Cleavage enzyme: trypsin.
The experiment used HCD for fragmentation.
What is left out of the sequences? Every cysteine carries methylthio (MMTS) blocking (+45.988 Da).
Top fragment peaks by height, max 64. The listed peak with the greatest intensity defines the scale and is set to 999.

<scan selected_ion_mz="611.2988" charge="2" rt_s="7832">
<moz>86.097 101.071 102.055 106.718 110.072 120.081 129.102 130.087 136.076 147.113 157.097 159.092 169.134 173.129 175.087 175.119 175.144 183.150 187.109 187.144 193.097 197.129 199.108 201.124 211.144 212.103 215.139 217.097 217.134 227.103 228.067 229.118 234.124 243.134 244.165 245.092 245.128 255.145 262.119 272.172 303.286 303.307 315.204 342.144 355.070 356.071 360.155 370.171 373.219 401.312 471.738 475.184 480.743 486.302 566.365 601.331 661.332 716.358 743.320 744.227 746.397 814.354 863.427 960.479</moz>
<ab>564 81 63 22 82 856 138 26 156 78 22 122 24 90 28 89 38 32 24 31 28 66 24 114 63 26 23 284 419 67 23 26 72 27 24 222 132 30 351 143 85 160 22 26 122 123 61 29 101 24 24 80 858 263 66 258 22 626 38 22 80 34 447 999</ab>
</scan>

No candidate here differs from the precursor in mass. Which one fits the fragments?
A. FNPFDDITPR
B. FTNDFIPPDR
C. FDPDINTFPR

A, namely FNPFDDITPR. Matching the b and y ions to the spectrum gives 10 for A, 1 for B and 4 for C.

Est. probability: 0.99
Explained peaks: 175.119 [y1] | 272.172 [y2] | 373.219 [y3] | 486.302 [y4] | 601.331 [y5] | 716.358 [y6] | 863.427 [y7] | 960.479 [y8] | 480.743 [y8++] | 262.119 [b2] | 255.145 [y2-NH3] | 471.738 [y8-H2O++] | 245.092 [b2-NH3] | 342.144 [b3-NH3] | 234.124 [a2] | 187.144 [internal IT-CO] | 197.129 [internal IT-H2O] | 199.108 [internal TP] | 201.124 [internal DI-CO] | 212.103 [internal NP] | 215.139 [internal IT] | 217.134 [internal PF-CO] | 229.118 [internal DI] | 245.128 [internal PF] | 360.155 [internal PFD] | 475.184 [internal PFDD] | 86.097 [immonium L/I] | 120.081 [immonium F]